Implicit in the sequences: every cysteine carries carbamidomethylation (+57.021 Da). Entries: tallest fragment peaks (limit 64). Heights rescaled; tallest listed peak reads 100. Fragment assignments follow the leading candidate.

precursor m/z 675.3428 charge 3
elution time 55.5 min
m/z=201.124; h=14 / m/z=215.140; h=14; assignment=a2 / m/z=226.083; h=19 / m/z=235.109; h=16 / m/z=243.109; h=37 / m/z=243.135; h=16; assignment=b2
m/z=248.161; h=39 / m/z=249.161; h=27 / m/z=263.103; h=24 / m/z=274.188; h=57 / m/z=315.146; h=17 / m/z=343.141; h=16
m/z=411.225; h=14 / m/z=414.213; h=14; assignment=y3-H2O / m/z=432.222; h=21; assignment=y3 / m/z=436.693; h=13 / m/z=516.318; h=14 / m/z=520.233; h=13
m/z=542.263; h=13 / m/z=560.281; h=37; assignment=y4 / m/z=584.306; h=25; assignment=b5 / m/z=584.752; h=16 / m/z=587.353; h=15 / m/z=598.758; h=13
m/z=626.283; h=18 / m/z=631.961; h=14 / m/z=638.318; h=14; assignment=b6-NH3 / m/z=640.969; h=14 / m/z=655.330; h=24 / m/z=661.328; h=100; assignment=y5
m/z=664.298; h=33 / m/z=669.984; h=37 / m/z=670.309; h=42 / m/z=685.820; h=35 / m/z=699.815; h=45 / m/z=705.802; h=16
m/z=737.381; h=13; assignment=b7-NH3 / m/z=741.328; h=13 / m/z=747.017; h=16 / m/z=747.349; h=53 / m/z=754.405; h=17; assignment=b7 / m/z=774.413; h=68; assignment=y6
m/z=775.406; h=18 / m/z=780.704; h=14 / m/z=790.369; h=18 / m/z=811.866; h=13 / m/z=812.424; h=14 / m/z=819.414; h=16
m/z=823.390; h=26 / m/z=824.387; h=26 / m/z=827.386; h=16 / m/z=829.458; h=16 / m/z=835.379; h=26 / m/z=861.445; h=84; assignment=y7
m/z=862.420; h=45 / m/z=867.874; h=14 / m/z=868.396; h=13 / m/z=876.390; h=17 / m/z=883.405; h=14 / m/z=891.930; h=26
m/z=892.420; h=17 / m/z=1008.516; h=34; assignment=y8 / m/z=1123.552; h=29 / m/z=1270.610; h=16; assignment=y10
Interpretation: IEQNVAVFDFSLTQQER, probability 0.99
Elemental formula: C89H138N24O30 | Calculated mass: 2023.0011 Da | Intensity explained: 30% | From protein: Aldo-keto reductase AKR2E4-like (LOC113514035, A0ABM3N0R4) | Location: 291-307 | Species: Galleria mellonella | Residues whose order the peaks leave open: I1-E2, Q3-V5, A6-V7, F8-D9, Q15-R17

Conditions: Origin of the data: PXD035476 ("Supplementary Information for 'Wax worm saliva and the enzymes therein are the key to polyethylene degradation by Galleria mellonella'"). In terms of species, the sample is from Galleria mellonella. Conditions of this sample: material: saliva; time: larva; medium: beeswax. Proteolytic enzyme: trypsin. What were the spectra measured on? Q Exactive HF.